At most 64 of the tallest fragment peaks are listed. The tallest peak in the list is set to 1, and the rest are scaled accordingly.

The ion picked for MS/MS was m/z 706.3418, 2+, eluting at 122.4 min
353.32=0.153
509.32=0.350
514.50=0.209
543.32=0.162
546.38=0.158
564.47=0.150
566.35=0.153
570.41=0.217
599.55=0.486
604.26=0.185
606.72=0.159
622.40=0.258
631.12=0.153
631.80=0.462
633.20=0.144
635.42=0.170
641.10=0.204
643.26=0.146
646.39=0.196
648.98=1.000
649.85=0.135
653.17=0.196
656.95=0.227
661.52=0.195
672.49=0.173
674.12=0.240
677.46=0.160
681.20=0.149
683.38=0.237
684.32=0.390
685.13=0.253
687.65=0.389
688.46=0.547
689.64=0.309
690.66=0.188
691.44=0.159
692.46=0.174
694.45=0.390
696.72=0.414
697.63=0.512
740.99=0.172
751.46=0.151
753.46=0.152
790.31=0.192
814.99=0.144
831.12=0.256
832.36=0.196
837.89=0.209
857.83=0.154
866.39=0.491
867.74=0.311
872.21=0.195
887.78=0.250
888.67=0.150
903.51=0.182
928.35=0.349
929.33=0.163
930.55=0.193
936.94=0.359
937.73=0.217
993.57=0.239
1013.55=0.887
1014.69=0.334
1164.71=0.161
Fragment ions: 509.32 [y4+]; 622.40 [y5+]; 751.46 [y6+]; 866.39 [y7+]; 1013.55 [y8+]; 599.55 [y10++]; 656.95 [y11++]; 546.38 [b5+]; 661.52 [b6+]; 790.31 [b7+]; 903.51 [b8+]; 1164.71 [b10+]; 643.26 [b6-H2O+]; 697.63 [precursor-H2O++]; 1014.69 [y8+ iso1]
Putative IDs:
- VDALM[Oxidation]DEINFTK (prob. 99%)
Monoisotopic mass: 1410.6701 Da
Mass error: -0.7 ppm
Bonds covered: 8 of 11
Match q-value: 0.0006
Neutral mass: 1410.669 Da

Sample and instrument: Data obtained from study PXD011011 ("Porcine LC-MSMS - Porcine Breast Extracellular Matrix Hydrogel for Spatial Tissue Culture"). organism=Sus scrofa domesticus. Experimental condition: material: decellularized breast fatty tissue extracellular matrix. Proteins were subjected to digestion with trypsin. Data were collected on LTQ Orbitrap Elite. Fragment m/z values are accurate only to about 0.5.